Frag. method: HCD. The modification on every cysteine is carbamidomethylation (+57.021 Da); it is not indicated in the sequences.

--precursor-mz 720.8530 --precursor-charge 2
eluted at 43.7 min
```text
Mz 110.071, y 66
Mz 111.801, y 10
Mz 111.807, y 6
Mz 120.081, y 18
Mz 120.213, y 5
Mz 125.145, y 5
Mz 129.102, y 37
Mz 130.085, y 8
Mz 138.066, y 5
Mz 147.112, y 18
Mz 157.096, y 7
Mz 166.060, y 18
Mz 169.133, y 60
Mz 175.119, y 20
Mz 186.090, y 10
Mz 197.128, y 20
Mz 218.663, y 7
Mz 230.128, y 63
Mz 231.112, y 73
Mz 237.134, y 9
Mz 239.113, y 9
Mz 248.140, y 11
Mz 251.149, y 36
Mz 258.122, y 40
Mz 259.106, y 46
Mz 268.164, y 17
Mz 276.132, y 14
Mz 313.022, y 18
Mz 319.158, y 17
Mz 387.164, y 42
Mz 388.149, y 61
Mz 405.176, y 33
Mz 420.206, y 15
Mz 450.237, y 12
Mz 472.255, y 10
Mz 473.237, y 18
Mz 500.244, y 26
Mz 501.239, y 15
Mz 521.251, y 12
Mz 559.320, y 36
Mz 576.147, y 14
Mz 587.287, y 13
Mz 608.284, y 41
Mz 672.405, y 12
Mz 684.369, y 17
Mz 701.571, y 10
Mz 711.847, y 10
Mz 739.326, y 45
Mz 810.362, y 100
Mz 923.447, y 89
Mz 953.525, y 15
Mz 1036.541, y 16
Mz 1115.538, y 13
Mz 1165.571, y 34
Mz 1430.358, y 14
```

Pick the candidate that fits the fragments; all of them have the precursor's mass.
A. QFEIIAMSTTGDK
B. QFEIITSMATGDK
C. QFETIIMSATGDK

The answer is A.

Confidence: 0.99
Explained peaks: {"Imm-F": 120.08, "y1-H2O": 129.10, "y1-NH3": 130.09, "y1": 147.11, "a2": 248.14, "b2-H2O": 258.12, "b2-NH3": 259.11, "b2": 276.13, "y3": 319.16, "b3-H2O": 387.16, "b3-NH3": 388.15, "b3": 405.18, "y4": 420.21, "b4-H2O": 500.24, "y5": 521.25, "y6": 608.28, "b6-H2O": 684.37, "precursor-H2O++": 711.85, "y7": 739.33, "y8": 810.36, "y9": 923.45, "y11": 1165.57}